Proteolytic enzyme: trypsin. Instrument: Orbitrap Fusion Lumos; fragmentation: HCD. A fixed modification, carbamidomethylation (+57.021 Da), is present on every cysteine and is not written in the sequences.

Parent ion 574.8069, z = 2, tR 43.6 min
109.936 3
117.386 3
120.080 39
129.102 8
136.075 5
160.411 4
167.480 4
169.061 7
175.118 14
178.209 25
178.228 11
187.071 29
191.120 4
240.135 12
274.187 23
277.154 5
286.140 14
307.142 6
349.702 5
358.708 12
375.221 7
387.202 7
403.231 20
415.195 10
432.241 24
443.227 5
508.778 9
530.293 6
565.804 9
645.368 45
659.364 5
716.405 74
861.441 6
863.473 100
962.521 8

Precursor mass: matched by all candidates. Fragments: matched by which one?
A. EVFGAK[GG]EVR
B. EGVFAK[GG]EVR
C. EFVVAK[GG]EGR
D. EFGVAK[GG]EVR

Option B. In terms of matched b and y ions, the counts are 6 for A, 10 for B, 1 for C and 6 for D.

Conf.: 0.99
Fragment ions:
120.080 imm F
169.061 b2-H2O
175.118 y1
187.071 b2
274.187 y2
286.140 b3
349.702 y5-H2O^2
358.708 y5^2
403.231 y3
415.195 b4-H2O
432.241 y6^2
443.227 int(AK[GG]E)
565.804 p-H2O^2
645.368 y4
716.405 y5
863.473 y6